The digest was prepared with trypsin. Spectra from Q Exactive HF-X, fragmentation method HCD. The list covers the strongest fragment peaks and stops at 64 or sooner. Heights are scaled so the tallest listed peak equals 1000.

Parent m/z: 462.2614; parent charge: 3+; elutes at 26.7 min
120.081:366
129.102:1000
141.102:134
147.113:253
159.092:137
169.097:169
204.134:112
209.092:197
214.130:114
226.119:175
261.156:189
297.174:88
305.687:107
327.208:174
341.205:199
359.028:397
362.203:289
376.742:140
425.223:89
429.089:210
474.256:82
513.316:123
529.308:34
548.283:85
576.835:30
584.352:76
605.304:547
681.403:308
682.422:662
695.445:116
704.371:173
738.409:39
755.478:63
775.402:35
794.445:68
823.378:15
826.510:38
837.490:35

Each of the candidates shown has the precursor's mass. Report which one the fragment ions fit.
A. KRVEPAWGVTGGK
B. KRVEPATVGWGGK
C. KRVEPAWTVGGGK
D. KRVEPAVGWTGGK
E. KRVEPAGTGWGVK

D

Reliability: 99%
Assigned peaks: 129.102 y1-H2O, 147.113 y1, 159.092 imm W, 204.134 y2, 261.156 y3, 297.174 b5-NH3^2, 305.687 b5^2, 341.205 b6^2, 362.203 y4, 513.316 b4, 548.283 y5, 605.304 y6, 681.403 b6, 704.371 y7, 775.402 y8, 837.490 b8